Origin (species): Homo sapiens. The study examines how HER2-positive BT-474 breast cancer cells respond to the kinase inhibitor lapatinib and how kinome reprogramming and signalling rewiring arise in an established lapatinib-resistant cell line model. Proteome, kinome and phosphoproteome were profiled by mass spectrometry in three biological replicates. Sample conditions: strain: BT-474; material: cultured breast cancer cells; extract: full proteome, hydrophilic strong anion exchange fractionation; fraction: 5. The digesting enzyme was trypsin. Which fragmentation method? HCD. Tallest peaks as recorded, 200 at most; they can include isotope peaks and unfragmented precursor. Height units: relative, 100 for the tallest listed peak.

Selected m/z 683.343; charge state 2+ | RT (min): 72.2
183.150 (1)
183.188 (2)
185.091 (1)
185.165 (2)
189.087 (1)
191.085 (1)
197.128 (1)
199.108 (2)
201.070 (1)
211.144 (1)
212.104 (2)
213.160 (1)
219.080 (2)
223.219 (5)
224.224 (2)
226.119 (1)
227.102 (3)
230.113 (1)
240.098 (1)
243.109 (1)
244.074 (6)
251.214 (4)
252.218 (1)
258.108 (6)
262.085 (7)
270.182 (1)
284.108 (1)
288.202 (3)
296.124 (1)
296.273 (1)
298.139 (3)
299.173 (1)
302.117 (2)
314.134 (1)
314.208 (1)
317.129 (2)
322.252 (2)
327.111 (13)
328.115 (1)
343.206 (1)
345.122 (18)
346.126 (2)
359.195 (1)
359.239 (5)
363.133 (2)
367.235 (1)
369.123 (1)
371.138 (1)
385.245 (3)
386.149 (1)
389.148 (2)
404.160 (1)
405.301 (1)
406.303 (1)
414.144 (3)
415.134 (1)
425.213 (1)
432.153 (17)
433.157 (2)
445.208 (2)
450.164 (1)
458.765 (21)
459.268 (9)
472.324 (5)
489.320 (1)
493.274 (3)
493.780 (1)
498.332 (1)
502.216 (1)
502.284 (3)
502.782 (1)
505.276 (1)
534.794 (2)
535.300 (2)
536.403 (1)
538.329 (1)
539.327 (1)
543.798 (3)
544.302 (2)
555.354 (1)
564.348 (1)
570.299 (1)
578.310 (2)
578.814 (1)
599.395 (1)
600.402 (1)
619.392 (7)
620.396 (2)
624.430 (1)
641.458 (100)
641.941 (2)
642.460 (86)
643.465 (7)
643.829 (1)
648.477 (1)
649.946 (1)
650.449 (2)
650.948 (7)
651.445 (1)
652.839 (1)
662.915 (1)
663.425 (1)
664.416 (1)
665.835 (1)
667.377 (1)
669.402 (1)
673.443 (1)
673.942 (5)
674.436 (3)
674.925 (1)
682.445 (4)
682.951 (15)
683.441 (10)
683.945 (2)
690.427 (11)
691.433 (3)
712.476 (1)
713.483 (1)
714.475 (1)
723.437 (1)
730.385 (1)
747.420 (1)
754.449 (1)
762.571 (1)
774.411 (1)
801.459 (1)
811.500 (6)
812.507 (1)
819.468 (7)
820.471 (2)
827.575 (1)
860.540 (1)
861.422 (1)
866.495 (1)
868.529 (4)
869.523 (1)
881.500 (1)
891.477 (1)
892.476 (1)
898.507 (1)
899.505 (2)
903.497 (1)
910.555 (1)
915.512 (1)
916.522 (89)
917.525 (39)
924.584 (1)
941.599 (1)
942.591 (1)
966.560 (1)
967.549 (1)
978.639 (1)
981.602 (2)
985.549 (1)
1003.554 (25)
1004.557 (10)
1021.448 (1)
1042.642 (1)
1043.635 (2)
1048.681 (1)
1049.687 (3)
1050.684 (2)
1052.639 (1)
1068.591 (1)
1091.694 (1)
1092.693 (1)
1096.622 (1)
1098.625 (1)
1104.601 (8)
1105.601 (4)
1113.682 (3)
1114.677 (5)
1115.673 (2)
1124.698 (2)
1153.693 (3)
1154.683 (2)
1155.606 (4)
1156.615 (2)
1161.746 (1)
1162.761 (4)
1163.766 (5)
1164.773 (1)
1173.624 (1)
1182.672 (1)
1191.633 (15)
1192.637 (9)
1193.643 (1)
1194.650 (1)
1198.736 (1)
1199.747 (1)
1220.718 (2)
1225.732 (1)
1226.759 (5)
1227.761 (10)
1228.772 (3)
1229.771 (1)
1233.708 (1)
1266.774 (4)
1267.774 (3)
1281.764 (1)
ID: (carb)-MSTSPEAFLALR (99%)
Chemical formula: C59H96N16O19S | Calculated monoisotopic mass: 1364.6758 Da | Cleavages seen: 10 of 11 | Source protein: DNA-dependent protein kinase catalytic subunit (PRKDC, P78527) | Position in protein: 3890-3901 | Species: Homo sapiens | Observed mass: 1364.671 Da
Labelled peaks:
| m/z | ion |
|---|---|
| 185.091 | int. SP |
| 189.087 | int. ST |
| 199.108 | int. PE-CO |
| 227.102 | int. PE |
| 244.074 | b2-H2O+ |
| 262.085 | b2+ |
| 288.202 | y2+ |
| 296.124 | int. SPE-H2O |
| 298.139 | int. PEA |
| 314.134 | int. SPE |
| 345.122 | b3-H2O+ |
| 346.126 | b3-H2O+ 13C |
| 359.239 | y3+ |
| 363.133 | b3+ |
| 432.153 | b4-H2O+ |
| 433.157 | b4-H2O+ 13C |
| 445.208 | int. PEAF |
| 450.164 | b4+ |
| 458.765 | y8++ |
| 459.268 | y8++ 13C |
| 472.324 | y4+ |
| 493.274 | y9-H2O++ |
| 493.780 | y9-H2O++ 13C |
| 502.284 | y9++ |
| 502.782 | y9++ 13C |
| 543.798 | y10-H2O++ |
| 544.302 | y10-H2O++ 13C |
| 619.392 | y5+ |
| 620.396 | y5+ 13C |
| 690.427 | y6+ |
| 691.433 | y6+ 13C |
| 801.459 | y7-H2O+ |
| 819.468 | y7+ |
| 820.471 | y7+ 13C |
| 898.507 | y8-H2O+ |
| 916.522 | y8+ |
| 917.525 | y8+ 13C |
| 985.549 | y9-H2O+ |
| 1003.554 | y9+ |
| 1004.557 | y9+ 13C |
| 1104.601 | y10+ |
| 1105.601 | y10+ 13C |
| 1173.624 | y11-H2O+ |
| 1191.633 | y11+ |
| 1192.637 | y11+ 13C |
| 1193.643 | y11+ 13C2 |
| 1194.650 | y11+ 13C3 |